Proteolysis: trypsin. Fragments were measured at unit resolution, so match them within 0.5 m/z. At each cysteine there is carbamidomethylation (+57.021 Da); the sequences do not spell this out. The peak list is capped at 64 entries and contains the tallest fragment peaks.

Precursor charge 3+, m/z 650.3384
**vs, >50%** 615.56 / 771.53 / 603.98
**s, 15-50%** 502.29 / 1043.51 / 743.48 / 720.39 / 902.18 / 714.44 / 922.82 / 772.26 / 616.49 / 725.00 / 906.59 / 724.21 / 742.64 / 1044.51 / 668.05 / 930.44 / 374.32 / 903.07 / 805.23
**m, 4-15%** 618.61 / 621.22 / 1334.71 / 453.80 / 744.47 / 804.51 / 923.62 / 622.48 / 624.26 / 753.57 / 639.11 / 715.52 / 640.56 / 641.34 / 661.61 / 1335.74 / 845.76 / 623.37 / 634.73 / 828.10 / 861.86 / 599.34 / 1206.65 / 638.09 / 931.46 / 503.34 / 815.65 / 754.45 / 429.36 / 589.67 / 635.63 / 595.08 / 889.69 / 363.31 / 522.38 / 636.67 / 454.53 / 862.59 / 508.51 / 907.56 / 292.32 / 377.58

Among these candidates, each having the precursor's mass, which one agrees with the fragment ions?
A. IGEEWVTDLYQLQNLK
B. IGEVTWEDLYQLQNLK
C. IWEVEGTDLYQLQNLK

Final answer: A, IGEEWVTDLYQLQNLK. Count the b and y ions that match: 16 for A, 13 for B and 14 for C.

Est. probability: 99%
Peaks accounted for:
mz,ion
374.32,y3
429.36,b4
453.80,y7^2
502.29,y4
503.34,y4 M+1
522.38,b9^2
595.08,b10-H2O^2
603.98,b10^2
615.56,y5
616.49,y5 M+1
618.61,y10^2
668.05,y11^2 or b11^2
714.44,b6
715.52,b6 M+1
743.48,y6
744.47,y6 M+1
845.76,b14^2
902.18,b15^2
906.59,y7
907.56,y7 M+1
930.44,b8
931.46,b8 M+1
1043.51,b9
1044.51,b9 M+1
1206.65,b10
1334.71,b11 or y11